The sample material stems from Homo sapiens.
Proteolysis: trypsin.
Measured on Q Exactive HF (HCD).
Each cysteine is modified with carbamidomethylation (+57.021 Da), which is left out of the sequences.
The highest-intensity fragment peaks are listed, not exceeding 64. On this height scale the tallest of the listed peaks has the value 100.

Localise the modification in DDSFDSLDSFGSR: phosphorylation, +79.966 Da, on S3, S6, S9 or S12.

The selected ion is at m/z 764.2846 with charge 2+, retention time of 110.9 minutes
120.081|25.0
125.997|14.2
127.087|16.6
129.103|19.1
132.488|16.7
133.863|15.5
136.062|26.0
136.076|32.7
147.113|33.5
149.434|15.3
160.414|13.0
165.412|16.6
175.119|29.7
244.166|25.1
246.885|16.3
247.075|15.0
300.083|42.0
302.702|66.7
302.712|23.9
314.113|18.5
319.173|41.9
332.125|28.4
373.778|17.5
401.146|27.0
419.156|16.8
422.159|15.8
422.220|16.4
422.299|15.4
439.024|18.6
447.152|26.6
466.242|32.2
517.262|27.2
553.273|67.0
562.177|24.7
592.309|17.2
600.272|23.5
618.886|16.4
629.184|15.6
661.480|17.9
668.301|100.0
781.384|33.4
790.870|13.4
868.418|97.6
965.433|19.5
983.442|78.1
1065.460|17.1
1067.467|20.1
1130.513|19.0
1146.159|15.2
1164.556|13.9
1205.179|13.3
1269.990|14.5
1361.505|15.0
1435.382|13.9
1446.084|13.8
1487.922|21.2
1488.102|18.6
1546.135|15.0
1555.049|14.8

The site is S3: DDS(+79.97)FDSLDSFGSR. A fit to y8 at 868.418, y9 at 983.442 and y10 at 1130.513 is obtained with S3 and not with S6. Evidence: y6 at 668.301, y8 at 868.418 and y9 at 983.442. Fits S3. Does not fit S9. y6 at 668.301, y8 at 868.418 and y9 at 983.442 can be explained by S3 but not by S12.

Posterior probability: 99%
Ion assignments: 120.081 (imm F), 175.119 (y1), 300.083 (b3-H3PO4), 319.173 (y3), 447.152 (b4-H3PO4), 466.242 (y4), 553.273 (y5), 562.177 (b5-H3PO4), 600.272 (y11-H3PO4^2), 668.301 (y6), 781.384 (y7), 868.418 (y8), 965.433 (y9-H2O), 983.442 (y9), 1130.513 (y10)